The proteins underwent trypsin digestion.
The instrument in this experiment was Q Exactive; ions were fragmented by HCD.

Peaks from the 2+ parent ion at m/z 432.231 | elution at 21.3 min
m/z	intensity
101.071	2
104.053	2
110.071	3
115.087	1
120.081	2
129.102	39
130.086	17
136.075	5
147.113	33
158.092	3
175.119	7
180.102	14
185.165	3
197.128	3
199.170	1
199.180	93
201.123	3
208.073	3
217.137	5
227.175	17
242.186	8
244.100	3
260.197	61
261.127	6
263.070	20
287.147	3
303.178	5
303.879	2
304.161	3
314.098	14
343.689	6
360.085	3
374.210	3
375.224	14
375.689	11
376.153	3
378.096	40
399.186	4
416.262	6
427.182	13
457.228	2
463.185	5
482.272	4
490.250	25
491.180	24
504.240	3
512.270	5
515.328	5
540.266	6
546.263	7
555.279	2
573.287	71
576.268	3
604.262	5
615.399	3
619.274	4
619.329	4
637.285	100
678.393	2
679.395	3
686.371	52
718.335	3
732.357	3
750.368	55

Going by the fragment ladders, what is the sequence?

The precursor is at m/z 432.231, its charge is 2+, and its neutral mass is 862.447 Da.

Take water plus a proton (19.018) as the start and read the y series from the C-terminus:
y1 147.113: +128.095 = K
y2 260.197: +113.084 = L/I
y3 375.224: +115.027 = D
y4 490.250: +115.026 = D
y5 637.285: +147.035 = M(+15.99)
y6 750.368: +113.083 = L/I
Final y -> MH+: 113.09 = L/I

b-ion series, N-terminus onward, starting at 1.007 (a proton):
b2 227.175: +226.168 = possibly L/I + L/I
b3 374.210: +147.035 = M(+15.99)
b5 604.262: +230.052 = possibly D + D
Interval from the last b ion to the full peptide (MH+ less H2O): 241.18 = perhaps K + L/I (order unknown)

Record: peptide LLM[Oxidation]DDLK, matched; mass 862.447 Da, calculated. These steps cannot tell L from I.

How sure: very strong
Assignments:
104.05 → M immonium
129.10 → y1-H2O
130.09 → y1-NH3
147.11 → y1
199.18 → a2
227.18 → b2
242.19 → y2-H2O
260.20 → y2
261.13 → int LM[Oxidation]
263.07 → int M[Oxidation]D
343.69 → y6-CH4SO++
374.21 → b3
375.22 → y3
375.69 → y6++
376.15 → int LM[Oxidation]D
378.10 → int M[Oxidation]DD
490.25 → y4
491.18 → int LM[Oxidation]DD
540.27 → b5-CH4SO
573.29 → y5-CH4SO
576.27 → a5
604.26 → b5
619.27 → y5-H2O
637.29 → y5
686.37 → y6-CH4SO
732.36 → y6-H2O
750.37 → y6